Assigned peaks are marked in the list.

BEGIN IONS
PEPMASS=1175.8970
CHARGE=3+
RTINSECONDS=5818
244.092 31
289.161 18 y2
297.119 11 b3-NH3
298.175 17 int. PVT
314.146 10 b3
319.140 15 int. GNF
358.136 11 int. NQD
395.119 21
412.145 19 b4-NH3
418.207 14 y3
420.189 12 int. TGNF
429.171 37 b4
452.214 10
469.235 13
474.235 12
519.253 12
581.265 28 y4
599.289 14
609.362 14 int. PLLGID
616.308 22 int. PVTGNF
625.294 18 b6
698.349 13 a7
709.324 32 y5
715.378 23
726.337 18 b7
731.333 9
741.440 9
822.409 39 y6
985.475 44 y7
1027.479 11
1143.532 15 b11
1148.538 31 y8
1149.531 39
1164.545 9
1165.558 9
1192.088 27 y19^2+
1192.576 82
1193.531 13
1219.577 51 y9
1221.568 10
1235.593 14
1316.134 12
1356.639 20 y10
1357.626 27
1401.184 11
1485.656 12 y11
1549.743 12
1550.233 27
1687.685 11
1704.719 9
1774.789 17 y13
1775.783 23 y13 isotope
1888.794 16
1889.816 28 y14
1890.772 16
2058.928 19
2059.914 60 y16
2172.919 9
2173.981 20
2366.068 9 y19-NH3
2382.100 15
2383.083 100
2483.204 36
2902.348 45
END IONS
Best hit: ANQDPVTGNFVPLLGIDAW(+31.99)EHAYYLQYENR
Estimated confidence: 85%
Mass error: +1.6 ppm | Share of listed intensity explained: 49% | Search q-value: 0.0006 | Order not shown by the fragments: A1-Q3, P5-V6, G8-V11, P12-L14, G15-I16, A18-W19, N29-R30

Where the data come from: The sample was taken from Sordaria macrospora. Experimental condition: strain: R19027 (wild type); genotype: wild type; genome: PRJNA391581; material: mycelium; time: 7 days; medium: BMM liquid medium; method: trypsin digestion, pH 8. Cleavage enzyme: trypsin.